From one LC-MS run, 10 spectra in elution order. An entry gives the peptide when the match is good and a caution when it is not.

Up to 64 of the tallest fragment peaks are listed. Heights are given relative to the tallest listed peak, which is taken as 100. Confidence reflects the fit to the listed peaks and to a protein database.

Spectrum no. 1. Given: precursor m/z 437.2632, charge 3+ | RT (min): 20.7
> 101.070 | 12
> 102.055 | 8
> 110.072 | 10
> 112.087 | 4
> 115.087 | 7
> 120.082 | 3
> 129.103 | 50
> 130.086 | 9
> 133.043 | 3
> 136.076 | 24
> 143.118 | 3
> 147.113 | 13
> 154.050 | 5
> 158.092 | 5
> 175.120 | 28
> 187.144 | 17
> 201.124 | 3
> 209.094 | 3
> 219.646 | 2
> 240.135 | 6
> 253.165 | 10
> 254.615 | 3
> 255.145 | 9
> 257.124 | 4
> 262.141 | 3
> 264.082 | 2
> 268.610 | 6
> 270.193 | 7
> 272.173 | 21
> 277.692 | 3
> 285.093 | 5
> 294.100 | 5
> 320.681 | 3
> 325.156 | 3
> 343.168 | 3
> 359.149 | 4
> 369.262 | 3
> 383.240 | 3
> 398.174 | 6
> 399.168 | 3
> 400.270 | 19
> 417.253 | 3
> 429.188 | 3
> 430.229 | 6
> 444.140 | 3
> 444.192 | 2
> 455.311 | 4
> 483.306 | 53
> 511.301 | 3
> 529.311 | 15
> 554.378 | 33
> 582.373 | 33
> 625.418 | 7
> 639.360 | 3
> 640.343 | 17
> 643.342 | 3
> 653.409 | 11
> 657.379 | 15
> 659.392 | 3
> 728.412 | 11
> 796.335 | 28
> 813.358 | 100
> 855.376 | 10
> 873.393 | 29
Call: LRVNVAQEKPR, 0.99
Formula: C56H100N20O16 | Monoisotopic mass: 1308.7626 Da | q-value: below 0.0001
Interpreted peaks: 175.120 is y1, 272.173 is y2, 400.270 is y3, 529.311 is y4, 728.412 is y6, 270.193 is b2, 369.262 is b3, 483.306 is b4, 582.373 is b5, 653.409 is b6, 158.092 is y1-NH3, 255.145 is y2-NH3, 383.240 is y3-NH3, 511.301 is y4-H2O, 639.360 is y5-H2O, 640.343 is y5-NH3, 253.165 is b2-NH3, 455.311 is a4, 554.378 is a5, 625.418 is a6, 101.070 is Q immonium, 102.055 is E immonium, 112.087 is R-NH3 immonium

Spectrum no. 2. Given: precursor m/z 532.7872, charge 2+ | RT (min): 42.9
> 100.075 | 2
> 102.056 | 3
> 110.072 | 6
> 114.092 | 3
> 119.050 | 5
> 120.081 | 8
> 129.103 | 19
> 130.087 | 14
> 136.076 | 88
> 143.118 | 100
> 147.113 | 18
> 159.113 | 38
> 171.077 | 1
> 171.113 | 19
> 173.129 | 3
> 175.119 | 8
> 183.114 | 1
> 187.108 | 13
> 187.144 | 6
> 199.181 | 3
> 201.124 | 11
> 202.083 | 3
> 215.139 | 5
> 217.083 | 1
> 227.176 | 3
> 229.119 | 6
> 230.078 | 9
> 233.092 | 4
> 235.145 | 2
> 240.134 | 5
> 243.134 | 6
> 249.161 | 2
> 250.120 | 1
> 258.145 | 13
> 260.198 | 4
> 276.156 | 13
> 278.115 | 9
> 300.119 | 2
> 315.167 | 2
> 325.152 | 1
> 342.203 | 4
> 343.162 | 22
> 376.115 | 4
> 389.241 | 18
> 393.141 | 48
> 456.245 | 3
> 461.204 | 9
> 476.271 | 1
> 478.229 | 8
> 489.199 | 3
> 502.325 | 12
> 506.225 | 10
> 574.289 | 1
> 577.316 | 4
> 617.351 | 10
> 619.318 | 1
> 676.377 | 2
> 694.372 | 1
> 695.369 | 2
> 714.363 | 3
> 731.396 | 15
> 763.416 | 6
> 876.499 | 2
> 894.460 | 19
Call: AVYNDLLEK, 0.99
Formula: C48H77N11O16 | Monoisotopic mass: 1063.5550 Da | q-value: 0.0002
Interpreted peaks: 147.113 is y1, 276.156 is y2, 389.241 is y3, 502.325 is y4, 617.351 is y5, 731.396 is y6, 894.460 is y7, 171.113 is b2, 129.103 is y1-H2O, 130.087 is y1-NH3, 258.145 is y2-H2O, 714.363 is y6-NH3, 143.118 is a2, 199.181 is LL-CO internal, 201.124 is DL-CO internal, 202.083 is ND-CO internal, 215.139 is LE-CO internal, 227.176 is LL internal, 229.119 is DL internal, 230.078 is ND internal, 243.134 is LE internal, 250.120 is YN-CO internal, 278.115 is YN internal, 342.203 is DLL internal, 343.162 is NDL internal, 393.141 is YND internal, 456.245 is NDLL internal, 506.225 is YNDL internal, 102.056 is E immonium, 136.076 is Y immonium

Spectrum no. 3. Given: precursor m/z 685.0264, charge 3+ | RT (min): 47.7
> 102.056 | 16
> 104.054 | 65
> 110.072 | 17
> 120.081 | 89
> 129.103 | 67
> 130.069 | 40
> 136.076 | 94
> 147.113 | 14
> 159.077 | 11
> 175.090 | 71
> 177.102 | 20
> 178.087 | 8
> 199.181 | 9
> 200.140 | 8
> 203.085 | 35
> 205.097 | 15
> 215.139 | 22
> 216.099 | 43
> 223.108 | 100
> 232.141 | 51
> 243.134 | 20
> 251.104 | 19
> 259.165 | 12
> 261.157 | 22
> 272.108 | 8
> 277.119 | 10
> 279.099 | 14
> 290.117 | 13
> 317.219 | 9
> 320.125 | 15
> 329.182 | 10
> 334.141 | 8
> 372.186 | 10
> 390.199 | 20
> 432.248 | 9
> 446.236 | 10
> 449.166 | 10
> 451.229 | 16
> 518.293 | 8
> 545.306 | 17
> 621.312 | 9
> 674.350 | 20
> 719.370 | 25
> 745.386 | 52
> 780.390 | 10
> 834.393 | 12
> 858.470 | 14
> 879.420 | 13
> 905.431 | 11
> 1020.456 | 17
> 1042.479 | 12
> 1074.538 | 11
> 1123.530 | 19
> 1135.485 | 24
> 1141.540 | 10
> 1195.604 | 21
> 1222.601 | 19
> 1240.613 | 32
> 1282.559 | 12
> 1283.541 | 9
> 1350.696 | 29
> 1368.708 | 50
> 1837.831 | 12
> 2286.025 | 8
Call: IEAHLTDKATDIAEVVDGR, 0.99
Formula: C87H145N25O32 | Monoisotopic mass: 2052.0487 Da | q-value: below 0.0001
Interpreted peaks: 232.141 is y2, 446.236 is y4, 545.306 is y5, 674.350 is y6, 745.386 is y7, 858.470 is y8, 1074.538 is y10, 243.134 is b2, 451.229 is b4, 780.390 is b7, 1195.604 is b11, 215.139 is a2, 102.056 is E immonium, 110.072 is H immonium
Another precursor seems to contribute: MASYDGFELENAKFDDADSNKEGGK (4+, m/z 685.30): 147.113 is y1, 203.085 is b2, 261.157 is y3, 290.117 is b3, 390.199 is y4, 518.293 is y5, 719.370 is y7, 834.393 is y8, 905.431 is y9, 1020.456 is y10, 1135.485 is y11, 1282.559 is y12, 2286.025 is y21

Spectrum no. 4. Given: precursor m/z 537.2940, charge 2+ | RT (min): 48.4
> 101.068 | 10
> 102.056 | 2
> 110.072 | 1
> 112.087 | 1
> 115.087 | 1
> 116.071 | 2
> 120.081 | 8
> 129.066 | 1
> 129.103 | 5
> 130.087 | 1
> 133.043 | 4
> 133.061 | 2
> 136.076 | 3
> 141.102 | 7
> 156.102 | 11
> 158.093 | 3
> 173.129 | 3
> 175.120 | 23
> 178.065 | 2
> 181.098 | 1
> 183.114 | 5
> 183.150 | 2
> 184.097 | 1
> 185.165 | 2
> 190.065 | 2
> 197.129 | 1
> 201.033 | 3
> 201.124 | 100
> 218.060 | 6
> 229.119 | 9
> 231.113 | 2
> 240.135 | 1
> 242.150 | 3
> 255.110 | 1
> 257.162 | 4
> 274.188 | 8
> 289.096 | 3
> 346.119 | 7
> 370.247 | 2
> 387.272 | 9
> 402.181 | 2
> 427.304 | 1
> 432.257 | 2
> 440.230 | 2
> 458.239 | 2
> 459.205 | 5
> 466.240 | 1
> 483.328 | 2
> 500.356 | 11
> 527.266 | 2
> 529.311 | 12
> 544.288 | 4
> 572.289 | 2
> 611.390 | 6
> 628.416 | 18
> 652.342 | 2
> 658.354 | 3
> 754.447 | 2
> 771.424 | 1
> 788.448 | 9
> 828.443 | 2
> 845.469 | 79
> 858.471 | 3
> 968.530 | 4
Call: DIGC[Carbamidomethyl]QLLVR, 0.99
Formula: C45H80N14O14S | Monoisotopic mass: 1072.5699 Da | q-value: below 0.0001
Interpreted peaks: 175.120 is y1, 274.188 is y2, 387.272 is y3, 500.356 is y4, 628.416 is y5, 788.448 is y6, 845.469 is y7, 229.119 is b2, 158.093 is y1-NH3, 257.162 is y2-NH3, 370.247 is y3-NH3, 483.328 is y4-NH3, 611.390 is y5-NH3, 771.424 is y6-NH3, 828.443 is y7-NH3, 201.124 is a2, 190.065 is GC[Carbamidomethyl]-CO internal, 218.060 is GC[Carbamidomethyl] internal, 242.150 is QL internal, 289.096 is C[Carbamidomethyl]Q internal, 346.119 is GC[Carbamidomethyl]Q internal, 402.181 is C[Carbamidomethyl]QL internal, 459.205 is IGC[Carbamidomethyl]Q internal, 112.087 is R-NH3 immonium, 133.043 is C(cam) immonium

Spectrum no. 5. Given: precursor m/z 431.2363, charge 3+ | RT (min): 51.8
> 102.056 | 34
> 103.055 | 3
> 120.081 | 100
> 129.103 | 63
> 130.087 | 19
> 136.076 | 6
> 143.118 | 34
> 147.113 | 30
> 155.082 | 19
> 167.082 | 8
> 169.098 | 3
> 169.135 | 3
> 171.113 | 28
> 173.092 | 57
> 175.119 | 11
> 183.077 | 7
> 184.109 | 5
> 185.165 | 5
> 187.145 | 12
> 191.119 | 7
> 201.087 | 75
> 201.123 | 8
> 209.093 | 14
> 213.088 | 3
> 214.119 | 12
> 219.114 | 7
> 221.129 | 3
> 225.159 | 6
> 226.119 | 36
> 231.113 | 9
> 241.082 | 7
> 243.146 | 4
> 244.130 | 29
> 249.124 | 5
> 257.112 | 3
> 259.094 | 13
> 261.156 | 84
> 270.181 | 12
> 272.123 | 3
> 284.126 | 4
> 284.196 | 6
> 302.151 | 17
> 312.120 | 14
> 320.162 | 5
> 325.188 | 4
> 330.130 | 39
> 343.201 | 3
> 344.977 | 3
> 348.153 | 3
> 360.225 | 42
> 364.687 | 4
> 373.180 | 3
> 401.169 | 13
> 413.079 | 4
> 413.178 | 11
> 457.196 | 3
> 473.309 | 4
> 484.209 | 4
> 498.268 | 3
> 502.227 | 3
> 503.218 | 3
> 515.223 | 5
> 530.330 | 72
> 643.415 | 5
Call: AEEAFTIGLVNK, 0.99
Formula: C58H94N14O19 | Monoisotopic mass: 1290.6820 Da | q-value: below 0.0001
Interpreted peaks: 147.113 is y1, 261.156 is y2, 360.225 is y3, 473.309 is y4, 530.330 is y5, 643.415 is y6, 201.087 is b2, 330.130 is b3, 401.169 is b4, 129.103 is y1-H2O, 130.087 is y1-NH3, 243.146 is y2-H2O, 244.130 is y2-NH3, 343.201 is y3-NH3, 183.077 is b2-H2O, 312.120 is b3-H2O, 173.092 is a2, 143.118 is IG-CO internal, 171.113 is IG internal, 191.119 is AF-CO internal, 214.119 is VN internal, 219.114 is AF internal, 221.129 is FT-CO internal, 231.113 is FT-H2O internal, 241.082 is EE-H2O internal, 249.124 is FT internal, 259.094 is EE internal, 270.181 is GLV internal, 284.196 is IGL internal, 302.151 is AFT-H2O internal, 320.162 is AFT internal, 102.056 is E immonium, 120.081 is F immonium

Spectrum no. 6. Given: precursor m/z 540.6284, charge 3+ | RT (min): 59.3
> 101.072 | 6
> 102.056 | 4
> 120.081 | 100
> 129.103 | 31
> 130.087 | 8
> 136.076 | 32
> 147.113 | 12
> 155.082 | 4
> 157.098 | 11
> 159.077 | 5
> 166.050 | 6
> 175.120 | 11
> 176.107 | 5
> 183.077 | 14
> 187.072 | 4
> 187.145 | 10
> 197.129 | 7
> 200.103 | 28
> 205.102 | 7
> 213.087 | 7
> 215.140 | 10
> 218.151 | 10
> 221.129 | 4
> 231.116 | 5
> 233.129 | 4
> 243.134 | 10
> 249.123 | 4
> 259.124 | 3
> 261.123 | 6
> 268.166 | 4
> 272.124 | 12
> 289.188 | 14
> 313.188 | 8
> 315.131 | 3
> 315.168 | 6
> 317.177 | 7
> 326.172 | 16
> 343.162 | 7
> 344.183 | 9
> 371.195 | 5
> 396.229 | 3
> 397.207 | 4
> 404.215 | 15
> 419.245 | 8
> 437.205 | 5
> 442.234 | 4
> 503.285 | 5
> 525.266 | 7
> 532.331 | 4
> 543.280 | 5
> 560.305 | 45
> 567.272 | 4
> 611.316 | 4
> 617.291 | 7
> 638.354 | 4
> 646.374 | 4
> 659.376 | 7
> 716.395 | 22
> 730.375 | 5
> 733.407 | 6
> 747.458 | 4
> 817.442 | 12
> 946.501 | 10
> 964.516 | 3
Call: AQLETIFTGVGVDAAK, 0.99
Formula: C72H118N18O24 | Monoisotopic mass: 1618.8566 Da | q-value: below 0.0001
Interpreted peaks: 147.113 is y1, 218.151 is y2, 289.188 is y3, 404.215 is y4, 503.285 is y5, 560.305 is y6, 659.376 is y7, 716.395 is y8, 817.442 is y9, 964.516 is y10, 200.103 is b2, 313.188 is b3, 442.234 is b4, 543.280 is b5, 129.103 is y1-H2O, 130.087 is y1-NH3, 946.501 is y10-H2O, 183.077 is b2-NH3, 525.266 is b5-H2O, 638.354 is b6-H2O, 157.098 is GV internal, 159.077 is TG internal, 187.072 is DA internal, 187.145 is TI-CO internal, 197.129 is TI-H2O internal, 215.140 is TI internal, 221.129 is FT-CO internal, 243.134 is LE internal, 249.123 is FT internal, 272.124 is GVD internal, 315.168 is TGVG internal, 326.172 is LET-H2O internal, 343.162 is GVDA internal, 344.183 is LET internal, 371.195 is QLE internal, 101.072 is Q immonium, 102.056 is E immonium, 120.081 is F immonium

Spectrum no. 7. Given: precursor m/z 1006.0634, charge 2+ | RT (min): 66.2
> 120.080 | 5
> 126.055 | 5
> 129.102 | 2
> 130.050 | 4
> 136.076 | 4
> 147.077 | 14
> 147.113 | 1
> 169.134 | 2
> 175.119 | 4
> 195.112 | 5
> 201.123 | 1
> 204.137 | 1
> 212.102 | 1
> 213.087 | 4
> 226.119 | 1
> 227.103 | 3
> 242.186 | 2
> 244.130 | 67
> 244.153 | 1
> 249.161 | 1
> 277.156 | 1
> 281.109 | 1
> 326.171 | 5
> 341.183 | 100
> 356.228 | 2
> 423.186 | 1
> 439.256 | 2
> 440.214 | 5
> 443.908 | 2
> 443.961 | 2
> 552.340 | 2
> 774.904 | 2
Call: LKNPDLIISGTYIEIPPQ, 0.90
Formula: C93H151N21O28 | Monoisotopic mass: 2010.1037 Da | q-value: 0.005
Interpreted peaks: 147.077 is y1, 244.130 is y2, 341.183 is y3, 242.186 is b2, 356.228 is b3, 130.050 is y1-NH3, 226.119 is y2-H2O, 227.103 is y2-NH3, 195.112 is PP internal, 201.123 is IS internal, 212.102 is NP internal, 213.087 is PD internal, 249.161 is YI-CO internal, 277.156 is YI internal, 326.171 is PDL internal, 439.256 is PDLI internal, 440.214 is NPDL internal, 552.340 is PDLII internal, 136.076 is Y immonium

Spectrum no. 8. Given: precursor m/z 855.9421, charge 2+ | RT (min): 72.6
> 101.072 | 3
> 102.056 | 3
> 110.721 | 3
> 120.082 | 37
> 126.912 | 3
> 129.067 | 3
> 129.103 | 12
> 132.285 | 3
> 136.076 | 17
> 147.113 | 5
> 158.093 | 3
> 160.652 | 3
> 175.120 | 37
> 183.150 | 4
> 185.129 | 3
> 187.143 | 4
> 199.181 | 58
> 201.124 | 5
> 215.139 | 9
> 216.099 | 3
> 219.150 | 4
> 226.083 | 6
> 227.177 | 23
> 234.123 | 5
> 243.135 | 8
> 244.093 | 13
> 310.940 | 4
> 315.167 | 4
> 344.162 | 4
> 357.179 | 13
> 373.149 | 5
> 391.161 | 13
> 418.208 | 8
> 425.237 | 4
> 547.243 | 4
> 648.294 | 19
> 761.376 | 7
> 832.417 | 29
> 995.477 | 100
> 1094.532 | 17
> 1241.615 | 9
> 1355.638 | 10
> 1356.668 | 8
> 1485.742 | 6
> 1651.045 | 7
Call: LLENFVYALTEQDR, 0.99
Formula: C77H119N19O25 | Monoisotopic mass: 1709.8625 Da | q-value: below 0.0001
Interpreted peaks: 175.120 is y1, 418.208 is y3, 547.243 is y4, 648.294 is y5, 761.376 is y6, 832.417 is y7, 995.477 is y8, 1094.532 is y9, 1241.615 is y10, 1355.638 is y11, 227.177 is b2, 158.093 is y1-NH3, 199.181 is a2, 185.129 is AL internal, 187.143 is LT-CO internal, 215.139 is LT internal, 216.099 is EN-CO internal, 226.083 is EN-H2O internal, 243.135 is LE internal, 244.093 is EN internal, 357.179 is LEN internal, 373.149 is ENF-H2O internal, 391.161 is ENF internal, 101.072 is Q immonium, 102.056 is E immonium, 120.082 is F immonium, 136.076 is Y immonium

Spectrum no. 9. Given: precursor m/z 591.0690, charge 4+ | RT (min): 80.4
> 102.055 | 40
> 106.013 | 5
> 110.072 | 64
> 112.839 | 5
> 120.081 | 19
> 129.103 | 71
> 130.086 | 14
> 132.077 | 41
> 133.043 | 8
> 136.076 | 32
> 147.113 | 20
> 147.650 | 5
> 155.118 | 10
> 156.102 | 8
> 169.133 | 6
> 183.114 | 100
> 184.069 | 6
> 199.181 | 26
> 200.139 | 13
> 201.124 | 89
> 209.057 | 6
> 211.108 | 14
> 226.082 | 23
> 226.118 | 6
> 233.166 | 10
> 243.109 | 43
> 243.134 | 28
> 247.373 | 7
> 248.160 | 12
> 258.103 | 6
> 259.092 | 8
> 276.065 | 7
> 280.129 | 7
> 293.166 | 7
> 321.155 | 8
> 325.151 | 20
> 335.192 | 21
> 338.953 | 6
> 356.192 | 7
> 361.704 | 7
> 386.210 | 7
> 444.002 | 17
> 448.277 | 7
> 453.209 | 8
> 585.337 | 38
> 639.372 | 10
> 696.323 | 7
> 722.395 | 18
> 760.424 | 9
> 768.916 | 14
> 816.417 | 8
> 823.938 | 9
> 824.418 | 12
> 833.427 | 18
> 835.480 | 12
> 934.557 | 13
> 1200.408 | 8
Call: EVNQLIEEETNKVLHHLSTK, 0.90
Formula: C102H169N29O35 | Monoisotopic mass: 2360.2336 Da | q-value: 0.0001
Interpreted peaks: 147.113 is y1, 248.160 is y2, 335.192 is y3, 448.277 is y4, 585.337 is y5, 722.395 is y6, 361.704 is y6 2+, 835.480 is y7, 934.557 is y8, 639.372 is y11 2+, 129.103 is y1-H2O, 130.086 is y1-NH3, 823.938 is y14-H2O 2+, 824.418 is y14-NH3 2+, 211.108 is b2-H2O, 325.151 is b3-H2O, 453.209 is b4-H2O, 102.055 is a1, 201.124 is a2, 243.109 is NQ internal, 243.134 is IE internal, 259.092 is EE internal, 356.192 is NQL internal, 110.072 is H immonium

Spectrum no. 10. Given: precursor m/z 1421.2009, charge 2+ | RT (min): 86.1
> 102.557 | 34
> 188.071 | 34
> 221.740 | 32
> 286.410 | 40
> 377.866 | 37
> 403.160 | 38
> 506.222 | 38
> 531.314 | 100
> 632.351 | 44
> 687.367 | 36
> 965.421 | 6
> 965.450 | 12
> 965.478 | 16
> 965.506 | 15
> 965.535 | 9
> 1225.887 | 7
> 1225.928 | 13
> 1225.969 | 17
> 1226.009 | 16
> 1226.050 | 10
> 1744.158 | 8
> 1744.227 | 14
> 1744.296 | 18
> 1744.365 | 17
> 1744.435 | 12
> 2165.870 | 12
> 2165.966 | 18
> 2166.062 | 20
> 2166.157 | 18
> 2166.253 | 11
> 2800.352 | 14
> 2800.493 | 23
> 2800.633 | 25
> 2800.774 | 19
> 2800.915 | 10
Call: TEQFIC[Carbamidomethyl]ELIGGGIEDTGEFITPSSLK, 0.60
Interpreted peaks: 531.314 is y5, 632.351 is y6, 506.222 is b4

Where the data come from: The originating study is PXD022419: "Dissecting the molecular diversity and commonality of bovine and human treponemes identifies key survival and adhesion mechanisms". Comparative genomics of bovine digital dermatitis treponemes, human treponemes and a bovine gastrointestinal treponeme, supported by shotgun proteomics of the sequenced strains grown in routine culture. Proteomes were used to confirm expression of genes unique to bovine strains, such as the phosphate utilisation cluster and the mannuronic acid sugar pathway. Digestion protease: trypsin. Spectra were acquired on Q Exactive.